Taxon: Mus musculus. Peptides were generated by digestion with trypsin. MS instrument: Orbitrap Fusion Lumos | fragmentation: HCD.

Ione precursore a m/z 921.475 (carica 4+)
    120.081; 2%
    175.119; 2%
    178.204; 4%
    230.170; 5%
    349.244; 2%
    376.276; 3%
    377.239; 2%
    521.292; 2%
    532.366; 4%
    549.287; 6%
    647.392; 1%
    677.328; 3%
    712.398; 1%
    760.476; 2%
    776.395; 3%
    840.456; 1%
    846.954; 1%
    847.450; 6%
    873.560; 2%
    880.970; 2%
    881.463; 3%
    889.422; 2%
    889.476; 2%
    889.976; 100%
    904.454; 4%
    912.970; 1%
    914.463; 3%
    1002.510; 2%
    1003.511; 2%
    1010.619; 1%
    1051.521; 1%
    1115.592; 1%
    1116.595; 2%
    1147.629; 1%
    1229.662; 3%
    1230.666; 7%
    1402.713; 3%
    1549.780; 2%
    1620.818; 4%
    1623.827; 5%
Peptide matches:
1. [TMT6plex]-GM[Oxidation]GWVQFSSQEELQNALQQEHHIIDGVK[TMT6plex] | 0.90
Formula: C156[13C]8H254N42[15N]2O50S
Matched intensity: 16%
Cleavages seen: 10 of 27
Source protein: SRA stem-loop-interacting RNA-binding protein, mitochondrial (Slirp, Q9D8T7)
Residues: 61-88
Protein's organism: Mus musculus
Residues the ladder does not order: G1-W4, S8-H21, G26-V27
Fragment annotation:
376.276 → y1
532.366 → y3
647.392 → y4
760.476 → y5
873.560 → y6
1010.619 → y7
677.328 → b4
776.395 → b5
904.454 → b6
1051.521 → b7
712.398 → b5-CH4SO
840.456 → b6-CH4SO
120.081 → immonium F
230.170 → cleaved tag